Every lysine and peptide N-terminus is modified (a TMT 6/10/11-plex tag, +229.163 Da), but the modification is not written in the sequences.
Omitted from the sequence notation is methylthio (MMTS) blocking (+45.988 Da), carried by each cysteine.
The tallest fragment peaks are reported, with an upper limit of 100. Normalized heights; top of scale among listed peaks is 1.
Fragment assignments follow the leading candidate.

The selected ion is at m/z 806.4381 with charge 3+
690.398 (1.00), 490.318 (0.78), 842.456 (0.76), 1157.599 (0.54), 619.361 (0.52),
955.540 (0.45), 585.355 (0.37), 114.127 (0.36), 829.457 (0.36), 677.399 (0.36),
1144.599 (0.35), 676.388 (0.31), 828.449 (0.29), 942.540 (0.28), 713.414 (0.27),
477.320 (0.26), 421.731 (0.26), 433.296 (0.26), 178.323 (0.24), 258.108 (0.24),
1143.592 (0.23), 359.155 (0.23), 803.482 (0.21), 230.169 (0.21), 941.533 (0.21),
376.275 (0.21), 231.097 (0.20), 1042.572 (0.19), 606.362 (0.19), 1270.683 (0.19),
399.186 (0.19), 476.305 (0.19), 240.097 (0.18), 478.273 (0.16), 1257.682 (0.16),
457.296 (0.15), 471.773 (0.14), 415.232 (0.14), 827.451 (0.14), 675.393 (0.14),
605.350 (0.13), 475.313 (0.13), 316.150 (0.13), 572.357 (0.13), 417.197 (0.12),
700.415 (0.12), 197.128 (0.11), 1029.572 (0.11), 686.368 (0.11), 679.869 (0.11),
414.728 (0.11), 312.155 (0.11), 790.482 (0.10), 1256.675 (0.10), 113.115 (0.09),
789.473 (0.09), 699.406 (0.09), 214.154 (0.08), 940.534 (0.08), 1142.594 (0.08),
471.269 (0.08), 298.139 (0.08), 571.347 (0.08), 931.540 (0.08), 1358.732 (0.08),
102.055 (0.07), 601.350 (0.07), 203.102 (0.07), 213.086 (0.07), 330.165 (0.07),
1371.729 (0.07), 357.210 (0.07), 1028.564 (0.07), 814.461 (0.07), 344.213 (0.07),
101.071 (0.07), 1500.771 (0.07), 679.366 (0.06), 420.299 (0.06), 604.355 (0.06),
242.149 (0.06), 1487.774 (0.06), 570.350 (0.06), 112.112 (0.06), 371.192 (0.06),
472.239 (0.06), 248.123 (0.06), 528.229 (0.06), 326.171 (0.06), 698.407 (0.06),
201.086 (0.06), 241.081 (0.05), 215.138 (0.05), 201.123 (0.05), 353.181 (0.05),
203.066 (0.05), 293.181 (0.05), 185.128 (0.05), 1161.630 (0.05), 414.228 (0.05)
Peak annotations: 376.275 = y1 +K, 433.296 = y2 +G, 490.318 = y3 +G, 619.361 = y4 +E, 676.388 = y5 +G, 789.473 = y6 +I, 344.213 = b1 +N, 457.296 = b2 +L, 585.355 = b3 +Q, 713.414 = b4 +Q, 842.456 = b5 +E, 955.540 = b6 +I, 1042.572 = b7 +S, 1157.599 = b8 +D, 1270.683 = b9 +L, 1371.729 = b10 +T, 1500.771 = b11 +E, 601.350 = y4-H2O, 1028.564 = y8-H2O, 679.366 = y11-H2O 2+, 814.461 = a5, 298.139 = int ISD-H2O, 312.155 = int EIS-H2O, 316.150 = int ISD, 330.165 = int EIS, 353.181 = int QEI-H2O, 359.155 = int TEQ, 371.192 = int QEI, 417.197 = int SDLT, 472.239 = int LTEQ, 101.071 = Q immonium, 102.055 = E immonium, 230.169 = cleaved tag
Rank 1: NLQQEISDLTEQIGEGGK (moderate, 75%)

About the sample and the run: The sample was taken from Mus musculus. Experimental condition: strain: C57BL/6J; material: quadriceps muscle; extract: TiO2 phosphopeptide enrichment (acetyl-lysine flow-through); sex: female; mixed groups: young, aged, aged + Corylin, pooled reference. The protein sample was treated with trypsin for digestion. These spectra were measured on Orbitrap Fusion Lumos.